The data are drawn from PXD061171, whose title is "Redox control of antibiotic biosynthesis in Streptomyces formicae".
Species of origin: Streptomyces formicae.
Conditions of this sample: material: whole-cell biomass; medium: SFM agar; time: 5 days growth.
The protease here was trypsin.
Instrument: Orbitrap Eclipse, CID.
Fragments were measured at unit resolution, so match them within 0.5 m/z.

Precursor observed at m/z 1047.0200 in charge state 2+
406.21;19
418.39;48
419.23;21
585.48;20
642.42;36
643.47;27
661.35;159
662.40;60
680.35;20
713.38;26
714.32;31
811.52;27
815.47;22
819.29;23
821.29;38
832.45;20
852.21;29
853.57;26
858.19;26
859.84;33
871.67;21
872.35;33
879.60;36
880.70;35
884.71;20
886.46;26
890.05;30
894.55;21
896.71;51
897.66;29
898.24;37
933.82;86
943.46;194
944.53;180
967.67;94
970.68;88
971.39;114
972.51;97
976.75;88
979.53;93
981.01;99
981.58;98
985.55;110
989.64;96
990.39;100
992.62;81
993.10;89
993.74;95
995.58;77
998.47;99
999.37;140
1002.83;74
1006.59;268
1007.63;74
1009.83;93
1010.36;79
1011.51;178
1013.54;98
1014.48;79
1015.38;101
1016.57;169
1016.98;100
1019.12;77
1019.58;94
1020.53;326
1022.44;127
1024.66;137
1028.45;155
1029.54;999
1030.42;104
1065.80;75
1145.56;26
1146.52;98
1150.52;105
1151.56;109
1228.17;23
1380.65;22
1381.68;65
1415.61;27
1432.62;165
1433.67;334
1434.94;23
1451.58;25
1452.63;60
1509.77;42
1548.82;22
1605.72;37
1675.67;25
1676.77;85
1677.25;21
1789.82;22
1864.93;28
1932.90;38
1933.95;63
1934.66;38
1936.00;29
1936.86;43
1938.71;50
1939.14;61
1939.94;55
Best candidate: [TMTpro]-LAGDGTESDTEAGPEALR 90%
PTMs: a TMTpro tag on the N-terminus
Molecular formula: C80[13C]7H142N22[15N]2O35
Calculated monoisotopic mass: 2092.0245 Da
Matched intensity: 16%
Bond coverage: 9 of 17
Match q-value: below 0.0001
From protein: Polysaccharide chain length determinant N-terminal domain-containing protein (KY5_0164c, A0A291Q0S6)
Residues: 135-152
Protein's organism: Streptomyces formicae
Neutral mass: 2092.025 Da
Residues the ladder does not order: A2-D4, G5-T6, S8-D9, T10-E11, E15-R18
Ion assignments: b1 = 418.39, y5 = 585.48, y6 = 642.42, b4 = 661.35, b4 13C = 662.40, y7 = 713.38, b6 = 819.29, y9 = 943.46, y11 = 1145.56, b9 = 1150.52, b11 = 1380.65, y14-NH3 = 1415.61, y14 = 1432.62, b12-H2O = 1433.67, b12 = 1451.58, b14 = 1605.72, y17 = 1675.67